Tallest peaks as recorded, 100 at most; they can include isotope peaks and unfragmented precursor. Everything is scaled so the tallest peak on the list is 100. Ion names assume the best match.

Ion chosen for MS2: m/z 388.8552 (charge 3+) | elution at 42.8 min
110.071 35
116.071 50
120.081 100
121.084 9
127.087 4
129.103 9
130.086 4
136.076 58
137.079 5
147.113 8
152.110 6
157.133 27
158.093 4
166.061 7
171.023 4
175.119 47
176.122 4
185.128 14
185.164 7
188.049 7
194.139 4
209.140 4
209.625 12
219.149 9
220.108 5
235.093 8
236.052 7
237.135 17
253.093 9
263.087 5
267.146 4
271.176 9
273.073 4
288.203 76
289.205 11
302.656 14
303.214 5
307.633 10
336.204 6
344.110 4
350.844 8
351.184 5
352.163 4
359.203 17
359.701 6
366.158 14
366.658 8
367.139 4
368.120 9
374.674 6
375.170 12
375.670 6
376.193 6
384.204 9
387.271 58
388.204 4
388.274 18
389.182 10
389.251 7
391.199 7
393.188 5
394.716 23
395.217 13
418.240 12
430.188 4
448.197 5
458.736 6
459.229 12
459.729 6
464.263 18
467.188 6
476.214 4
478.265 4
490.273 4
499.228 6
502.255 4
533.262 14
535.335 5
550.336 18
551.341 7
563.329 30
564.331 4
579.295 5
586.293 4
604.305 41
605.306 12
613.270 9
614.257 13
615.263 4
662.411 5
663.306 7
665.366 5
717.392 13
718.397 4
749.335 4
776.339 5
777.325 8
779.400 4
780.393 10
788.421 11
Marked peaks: 129.103: y1-H2O, 130.086: y1-NH3, 147.113: y1, 152.110: y2 2+, 209.625: y3 2+, 236.052: a2, 302.656: y5 2+, 303.214: y2, 394.716: y7 2+, 395.217: y7 2+ iso1, 418.240: y3, 533.262: y4, 586.293: y5-H2O, 604.305: y5, 605.306: y5 iso1, 717.392: y6, 718.397: y6 iso1, 788.421: y7
Best hit: NC[Methylthio]LALADDRK (confidence 99%)
Mods: methylthio (MMTS) blocking on C2
Molecular formula: C46H81N15O16S2
Theoretical neutral mass: 1163.5427 Da
Explained intensity: 17%
Bond coverage: 7 of 9
Source protein: Core histone macro-H2A.1 (Macroh2a1, Q02874)
Position in protein: 292-301
Taxon: Rattus norvegicus
Order taken from the database: N1-L3

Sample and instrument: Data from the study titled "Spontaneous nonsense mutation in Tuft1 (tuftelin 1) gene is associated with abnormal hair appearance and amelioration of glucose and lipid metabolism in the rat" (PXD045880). This sample is of Rattus norvegicus origin. The sample: strain: BXH6 recombinant inbred; material: liver; genotype: Tuft1 nonsense mutant. For digestion, trypsin was used. Instrument = Orbitrap Exploris 480; fragmentation = HCD.